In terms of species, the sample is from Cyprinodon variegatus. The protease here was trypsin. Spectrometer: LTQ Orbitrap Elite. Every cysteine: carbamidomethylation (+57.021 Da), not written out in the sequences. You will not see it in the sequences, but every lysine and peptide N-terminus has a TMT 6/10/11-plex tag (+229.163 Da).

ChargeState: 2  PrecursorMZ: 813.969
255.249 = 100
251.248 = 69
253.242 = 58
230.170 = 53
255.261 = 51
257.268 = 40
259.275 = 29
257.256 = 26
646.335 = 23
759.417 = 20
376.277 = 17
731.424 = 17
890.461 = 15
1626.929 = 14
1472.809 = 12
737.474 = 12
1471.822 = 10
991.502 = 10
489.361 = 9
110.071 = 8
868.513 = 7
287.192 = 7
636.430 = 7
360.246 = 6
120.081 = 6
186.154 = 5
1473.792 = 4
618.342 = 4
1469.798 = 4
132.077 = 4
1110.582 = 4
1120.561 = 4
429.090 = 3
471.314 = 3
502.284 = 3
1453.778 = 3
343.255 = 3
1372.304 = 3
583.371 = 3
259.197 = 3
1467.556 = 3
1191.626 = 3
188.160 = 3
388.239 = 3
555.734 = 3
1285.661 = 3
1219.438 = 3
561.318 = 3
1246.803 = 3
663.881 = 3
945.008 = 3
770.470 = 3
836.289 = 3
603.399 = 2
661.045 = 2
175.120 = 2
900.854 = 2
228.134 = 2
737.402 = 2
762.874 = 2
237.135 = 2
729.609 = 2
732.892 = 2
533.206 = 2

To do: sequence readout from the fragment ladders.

Neutral mass 1625.923 Da (precursor m/z 813.969, 2+).

y ions in order from the C-terminus, measured from water plus a proton (19.018):
y1 376.277: +357.259 = K(+229.16)
y2 489.361: +113.084 = L/I
y3 636.430: +147.069 = F
y4 737.474: +101.044 = T
y5 868.513: +131.039 = M
The last y ion falls 758.42 short of MH+, which corresponds to a stretch of undetermined residues

b ladder from the N-terminus, baseline proton = 1.007:
b1 287.192: +286.185 = G with the terminal +229.16
b2 388.239: +101.047 = T
b(n) 502.284: +114.045 = possibly N, or G + G
b(n) 646.335: +144.051 = tentatively G + S, order unknown
b(n) 759.417: +113.082 = L/I
b(n) 890.461: +131.044 = M
b(n) 991.502: +101.041 = T
Mass difference, last b ion to MH+ minus H2O: 617.42 = a stretch of undetermined residues

Combined: GT[114.045 Da][144.051 Da]LMTFLK. These steps give only the mass of each gap. Each L may be isoleucine.

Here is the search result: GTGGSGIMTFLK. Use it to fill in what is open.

- GG: calculated 114.043, observed 114.045
- SG: calculated 144.053, observed 144.051
Calculated mass 1625.922 Da; observed 1625.923 Da.

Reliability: 99%
Ion assignments: imm. F (120.081); whole tag (230.170); a1+ (259.197); b1+ (287.192); a2+ (360.246); y1+ (376.277); b2+ (388.239); y2+ (489.361); b4+ (502.284); a6+ (618.342); y3+ (636.430); b6+ (646.335); a7+ (731.424); y4+ (737.474); b7+ (759.417); y5+ (868.513); b8+ (890.461); b9+ (991.502); b10-H2O+ (1120.561); precursor+ (1626.929)